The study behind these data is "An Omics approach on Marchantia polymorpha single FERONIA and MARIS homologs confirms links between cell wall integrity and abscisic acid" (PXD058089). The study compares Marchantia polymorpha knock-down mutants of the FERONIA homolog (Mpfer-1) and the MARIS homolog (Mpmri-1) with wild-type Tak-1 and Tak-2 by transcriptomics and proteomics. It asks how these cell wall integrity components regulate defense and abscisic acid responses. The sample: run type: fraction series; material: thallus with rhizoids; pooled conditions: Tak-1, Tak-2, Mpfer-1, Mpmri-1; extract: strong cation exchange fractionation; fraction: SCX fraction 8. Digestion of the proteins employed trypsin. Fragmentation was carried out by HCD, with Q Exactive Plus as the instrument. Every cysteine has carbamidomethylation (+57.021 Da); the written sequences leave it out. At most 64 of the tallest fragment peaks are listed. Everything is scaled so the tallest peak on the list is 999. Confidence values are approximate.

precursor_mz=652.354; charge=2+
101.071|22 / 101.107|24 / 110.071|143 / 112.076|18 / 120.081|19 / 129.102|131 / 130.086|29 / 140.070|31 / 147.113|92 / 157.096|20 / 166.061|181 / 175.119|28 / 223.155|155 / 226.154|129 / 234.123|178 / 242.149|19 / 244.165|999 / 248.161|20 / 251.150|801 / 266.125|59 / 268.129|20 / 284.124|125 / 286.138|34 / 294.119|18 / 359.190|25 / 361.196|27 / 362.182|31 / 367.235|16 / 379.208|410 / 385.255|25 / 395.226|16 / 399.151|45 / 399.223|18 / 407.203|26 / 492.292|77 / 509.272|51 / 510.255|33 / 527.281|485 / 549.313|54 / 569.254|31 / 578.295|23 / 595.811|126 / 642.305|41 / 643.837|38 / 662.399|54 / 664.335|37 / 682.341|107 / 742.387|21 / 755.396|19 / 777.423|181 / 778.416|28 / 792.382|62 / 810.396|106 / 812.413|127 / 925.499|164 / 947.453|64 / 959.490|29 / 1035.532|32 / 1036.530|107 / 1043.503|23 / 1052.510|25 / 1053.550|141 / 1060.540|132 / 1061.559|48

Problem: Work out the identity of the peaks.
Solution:
| m/z | ion |
|---|---|
| 101.07 | Imm-Q |
| 101.11 | Imm-K |
| 110.07 | Imm-H |
| 129.10 | y1-H2O |
| 130.09 | y1-NH3 |
| 147.11 | y1 |
| 223.16 | a2 |
| 226.15 | y2-H2O |
| 242.15 | internal QL |
| 244.17 | y2 |
| 251.15 | b2 |
| 266.13 | internal HQ |
| 284.12 | internal DPA |
| 286.14 | internal GLD |
| 359.19 | y3 |
| 361.20 | b3-H2O |
| 362.18 | b3-NH3 |
| 379.21 | b3 |
| 399.15 | internal DPAD |
| 399.22 | internal LGLD |
| 492.29 | b4 |
| 509.27 | y5-H2O |
| 510.26 | y5-NH3 |
| 527.28 | y5 |
| 549.31 | b5 |
| 595.81 | y11++ |
| 642.31 | y6 |
| 643.84 | precursor-NH3++ |
| 662.40 | b6 |
| 755.40 | y7 |
| 777.42 | b7 |
| 812.41 | y8 |
| 925.50 | y9 |
| 1036.53 | y10-NH3 |
| 1053.55 | y10 |
| 1060.54 | b10 |

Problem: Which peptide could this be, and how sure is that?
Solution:
- LHQLGLDPADPK: 0.99

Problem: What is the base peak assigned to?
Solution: m/z 244.165 represents y2, namely the last 2 residues (PK), charge 1+.